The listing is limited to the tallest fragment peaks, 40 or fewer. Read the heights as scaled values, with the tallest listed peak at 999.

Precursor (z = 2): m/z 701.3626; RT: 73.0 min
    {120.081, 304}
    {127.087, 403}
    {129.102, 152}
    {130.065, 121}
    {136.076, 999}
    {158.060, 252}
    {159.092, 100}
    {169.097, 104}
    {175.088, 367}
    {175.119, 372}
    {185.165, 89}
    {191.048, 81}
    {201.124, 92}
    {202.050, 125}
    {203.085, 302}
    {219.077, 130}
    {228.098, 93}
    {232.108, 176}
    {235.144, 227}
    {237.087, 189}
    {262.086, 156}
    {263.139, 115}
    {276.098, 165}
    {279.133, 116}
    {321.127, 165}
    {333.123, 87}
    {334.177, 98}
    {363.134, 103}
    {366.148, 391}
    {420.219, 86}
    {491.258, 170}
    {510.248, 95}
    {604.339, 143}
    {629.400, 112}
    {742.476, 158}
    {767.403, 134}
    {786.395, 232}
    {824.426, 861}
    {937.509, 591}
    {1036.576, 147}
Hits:
1. AMYVLGYLASTGR (near certain, 99%)
Modified residues: none; Calculated monoisotopic mass: 1400.7122 Da; Bond coverage: 9 of 12; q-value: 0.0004; Precursor neutral mass: 1400.711 Da; Order not fixed by the main ion series: A1-M2, S10-G12
Peak assignments: 175.12: y1 | 420.22: y4 | 491.26: y5 | 604.34: y6 | 767.40: y7 | 824.43: y8 | 937.51: y9 | 1036.58: y10 | 203.09: b2 | 366.15: b3 | 175.09: a2 | 235.14: internal YV-CO | 263.14: internal YV | 334.18: internal LGY | 136.08: immonium Y

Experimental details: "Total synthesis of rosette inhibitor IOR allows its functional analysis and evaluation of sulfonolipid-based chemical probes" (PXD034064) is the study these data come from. Enzyme: trypsin.